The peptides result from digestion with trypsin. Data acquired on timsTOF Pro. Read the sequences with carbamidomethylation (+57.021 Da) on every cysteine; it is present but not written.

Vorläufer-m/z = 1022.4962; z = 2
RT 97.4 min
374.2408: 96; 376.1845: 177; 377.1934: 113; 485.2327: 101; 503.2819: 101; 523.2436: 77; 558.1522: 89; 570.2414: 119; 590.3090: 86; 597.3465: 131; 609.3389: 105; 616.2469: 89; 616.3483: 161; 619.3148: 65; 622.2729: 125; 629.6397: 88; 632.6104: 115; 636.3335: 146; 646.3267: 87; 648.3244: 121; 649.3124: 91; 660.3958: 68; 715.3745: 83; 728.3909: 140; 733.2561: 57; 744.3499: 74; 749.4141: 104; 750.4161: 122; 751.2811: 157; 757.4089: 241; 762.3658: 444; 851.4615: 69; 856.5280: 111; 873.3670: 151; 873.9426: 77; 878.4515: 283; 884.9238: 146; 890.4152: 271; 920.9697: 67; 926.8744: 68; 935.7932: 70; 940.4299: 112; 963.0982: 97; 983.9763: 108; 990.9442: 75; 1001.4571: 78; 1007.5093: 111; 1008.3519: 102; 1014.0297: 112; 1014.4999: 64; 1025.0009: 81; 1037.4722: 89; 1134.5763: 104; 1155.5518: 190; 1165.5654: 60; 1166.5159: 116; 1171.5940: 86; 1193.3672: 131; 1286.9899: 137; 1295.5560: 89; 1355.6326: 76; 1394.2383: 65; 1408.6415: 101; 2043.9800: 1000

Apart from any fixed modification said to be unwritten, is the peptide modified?
No modification to report.

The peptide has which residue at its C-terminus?
K, that is, lysine.

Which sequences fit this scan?
LFLDFLEEFQNSDGEIK (99%)

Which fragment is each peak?
648.3244 (y6), 762.3658 (y7), 890.4152 (y8), 1037.4722 (y9), 1166.5159 (y10), 1295.5560 (y11), 1408.6415 (y12), 374.2408 (b3), 636.3335 (b5), 749.4141 (b6), 878.4515 (b7), 1007.5093 (b8), 744.3499 (y7-H2O), 2043.9800 (p), 376.1845 (internal-FLD)

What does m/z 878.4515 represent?
What appears at m/z 878.4515 is b7, namely the first 7 residues (LFLDFLE), charge 1+.

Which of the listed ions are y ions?
y6, y7, y8, y9, y10, y11 and y12.

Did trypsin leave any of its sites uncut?
The peptide contains none.